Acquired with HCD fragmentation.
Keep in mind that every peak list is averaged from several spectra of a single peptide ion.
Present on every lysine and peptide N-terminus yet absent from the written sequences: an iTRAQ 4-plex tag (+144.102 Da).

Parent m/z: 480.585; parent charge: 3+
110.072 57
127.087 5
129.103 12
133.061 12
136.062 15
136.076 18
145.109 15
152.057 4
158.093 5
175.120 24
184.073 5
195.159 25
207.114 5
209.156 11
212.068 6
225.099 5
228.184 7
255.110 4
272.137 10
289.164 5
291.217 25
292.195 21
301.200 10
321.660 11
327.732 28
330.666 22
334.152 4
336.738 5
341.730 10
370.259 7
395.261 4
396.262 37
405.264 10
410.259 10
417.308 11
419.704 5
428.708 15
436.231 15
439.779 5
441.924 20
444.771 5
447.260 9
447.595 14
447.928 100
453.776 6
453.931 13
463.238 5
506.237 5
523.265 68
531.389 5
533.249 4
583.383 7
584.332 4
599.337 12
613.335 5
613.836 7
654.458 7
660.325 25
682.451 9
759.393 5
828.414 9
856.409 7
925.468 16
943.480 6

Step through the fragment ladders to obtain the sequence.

The precursor ion at m/z 480.585 carries charge 3+, so its neutral mass is 1438.733 Da.

In the y series, reading runs from the C-terminus and begins at water plus a proton (19.018):
y1 175.120: +156.102 = R
y2 289.164: +114.044 = N
y3 436.231: +147.067 = F
y4 523.265: +87.034 = S
y5 660.325: +137.060 = H
y6 759.393: +99.068 = V
Beyond the last y ion, up to the whole peptide (MH+): 680.35 = a stretch of undetermined residues

So far the sequence reads <gap 680.35>VHSFNR, with masses in place of the unread parts.

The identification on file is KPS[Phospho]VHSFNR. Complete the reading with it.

Gap 680.35 -> [iTRAQ4plex]-K[iTRAQ4plex]PS[Phospho] (680.350)
Calculated mass 1438.733 Da; observed 1438.733 Da.

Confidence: high
Interpreted peaks:
mz,ion
110.072,immonium H
145.109,cleaved tag
158.093,y1-NH3
175.120,y1
209.156,b1 2+
225.099,internal-HS
272.137,y2-NH3
289.164,y2
292.195,b3-H3PO4 2+
321.660,y5-H2O 2+
330.666,y5 2+
341.730,b4-H3PO4 2+
410.259,b5-H3PO4 2+
417.308,b1
436.231,y3
447.928,precursor-H3PO4 3+
453.776,b6-H3PO4 2+
463.238,y8-H3PO4 2+
506.237,y4-NH3
523.265,y4
583.383,b3-H3PO4
584.332,b8-H3PO4 2+
660.325,y5
682.451,b4-H3PO4
759.393,y6
828.414,y7-H3PO4
925.468,y8-H3PO4